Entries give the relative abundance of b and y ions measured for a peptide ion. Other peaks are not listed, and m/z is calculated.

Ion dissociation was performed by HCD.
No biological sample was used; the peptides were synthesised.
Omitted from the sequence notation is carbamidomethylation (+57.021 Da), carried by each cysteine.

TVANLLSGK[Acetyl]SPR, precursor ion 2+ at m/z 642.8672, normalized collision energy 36
175.119/4.0 <y1>
201.123/42.0 <b2>
272.160/13.0 <b3>
359.204/10.0 <y3>
386.203/10.0 <b4>
450.269/1.0 <y8^2+>
499.287/9.0 <b5>
529.309/5.0 <y4>
586.331/32.0 <y5>
673.363/100.0 <y6>
756.425/1.0 <b8>
786.447/93.0 <y7>
899.531/25.0 <y8>
1013.574/28.0 <y9>
1084.611/52.0 <y10>

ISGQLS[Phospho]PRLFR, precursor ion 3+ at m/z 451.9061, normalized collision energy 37
175.119/100.0 <y1>
201.123/22.0 <b2>
258.145/24.0 <b3>
322.187/10.0 <y2>
344.716/76.0 <y5^2+>
435.271/9.0 <y3>
968.508/6.0 <y7>

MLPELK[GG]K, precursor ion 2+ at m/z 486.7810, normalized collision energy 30
147.113/2.0 <y1>
245.132/13.0 <b2>
364.719/100.0 <y5^2+>
389.251/9.0 <y2>
421.261/2.0 <y6^2+>
502.335/17.0 <y3>
631.377/11.0 <y4>
728.430/73.0 <y5>
841.514/2.0 <y6>

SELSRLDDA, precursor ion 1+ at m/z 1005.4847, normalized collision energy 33
205.082/1.0 <y2>
217.082/12.0 <b2>
330.166/9.0 <b3>
417.198/4.0 <b4>
433.193/1.0 <y4>
573.299/16.0 <b5>
589.294/2.0 <y5>
676.326/2.0 <y6>
686.383/4.0 <b6>
789.410/22.0 <y7>
801.410/54.0 <b7>
916.437/100.0 <b8>

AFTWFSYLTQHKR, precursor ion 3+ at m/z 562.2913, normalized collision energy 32
175.119/19.0 <y1>
219.113/32.0 <b2>
303.214/10.0 <y2>
320.160/11.0 <b3>
335.193/5.0 <y5^2+>
391.735/7.0 <y6^2+>
440.273/13.0 <y3>
473.267/15.0 <y7^2+>
516.783/42.0 <y8^2+>
568.331/15.0 <y4>
590.317/100.0 <y9^2+>
669.379/43.0 <y5>
683.357/42.0 <y10^2+>
733.881/65.0 <y11^2+>
782.463/30.0 <y6>
945.526/19.0 <y7>
1032.558/38.0 <y8>
1179.627/25.0 <y9>

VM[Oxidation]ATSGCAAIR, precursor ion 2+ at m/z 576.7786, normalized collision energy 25
175.119/7.0 <y1>
247.111/43.0 <b2>
288.203/3.0 <y2>
318.148/20.0 <b3>
359.240/3.0 <y3>
419.196/9.0 <b4>
430.277/3.0 <y4>
506.228/2.0 <b5>
527.244/24.0 <y10^2+>
590.308/3.0 <y5>
647.329/17.0 <y6>
734.361/29.0 <y7>
835.409/33.0 <y8>
906.446/100.0 <y9>
978.438/1.0 <b10>
1053.482/2.0 <y10>

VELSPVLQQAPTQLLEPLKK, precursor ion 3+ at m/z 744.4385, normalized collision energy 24
147.113/2.0 <y1>
229.118/70.0 <b2>
342.202/18.0 <b3>
429.234/18.0 <b4>
485.345/7.0 <y4>
526.287/2.0 <b5>
583.861/5.0 <y10^2+>
614.387/2.0 <y5>
619.379/2.0 <y11^2+>
625.356/3.0 <b6>
683.409/2.0 <y12^2+>
738.440/10.0 <b7>
747.438/5.0 <y13^2+>
803.980/10.0 <y14^2+>
853.514/3.0 <y15^2+>
902.041/100.0 <y16^2+>
945.557/57.0 <y17^2+>
1002.099/82.0 <y18^2+>
1066.620/12.0 <y19^2+>
1166.714/8.0 <y10>
1237.751/3.0 <y11>
1365.810/2.0 <y12>

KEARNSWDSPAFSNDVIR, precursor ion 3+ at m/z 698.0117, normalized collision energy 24
175.119/15.0 <y1>
288.203/6.0 <y2>
387.271/9.0 <y3>
425.725/5.0 <y7^2+>
436.722/9.0 <b7^2+>
494.236/57.0 <b8^2+>
502.298/4.0 <y4>
509.769/100.0 <y9^2+>
537.752/63.0 <b9^2+>
553.285/24.0 <y10^2+>
586.278/27.0 <b10^2+>
616.341/20.0 <y5>
621.797/60.0 <b11^2+>
695.331/31.0 <b12^2+>
703.373/62.0 <y6>
738.847/6.0 <b13^2+>
850.442/58.0 <y7>
853.382/11.0 <b15^2+>
872.437/4.0 <b7>
917.945/13.0 <y16^2+>
921.479/32.0 <y8>
959.458/5.0 <b17^2+>
982.466/62.0 <y17^2+>
987.464/21.0 <b8>
1018.532/49.0 <y9>
1074.496/28.0 <b9>
1105.564/22.0 <y10>
1220.591/4.0 <y11>

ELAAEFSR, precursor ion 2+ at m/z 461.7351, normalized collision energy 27
175.119/9.0 <y1>
243.134/25.0 <b2>
262.151/19.0 <y2>
269.635/1.0 <y4^2+>
305.153/5.0 <y5^2+>
314.171/6.0 <b3>
340.672/6.0 <y6^2+>
397.214/2.0 <y7^2+>
409.219/71.0 <y3>
538.262/85.0 <y4>
609.299/74.0 <y5>
680.336/100.0 <y6>
793.420/2.0 <y7>

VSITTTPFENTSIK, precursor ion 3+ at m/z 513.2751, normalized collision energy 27
147.113/19.3 <y1>
187.108/25.0 <b2>
260.197/5.7 <y2>
347.229/5.7 <y3>
401.239/11.4 <b4>
468.245/100.0 <y8^2+>
502.287/8.0 <b5>
518.769/6.8 <y9^2+>
562.320/17.0 <y5>
603.335/5.7 <b6>
691.362/29.5 <y6>
838.430/14.8 <y7>
935.483/36.4 <y8>
1238.626/5.7 <y11>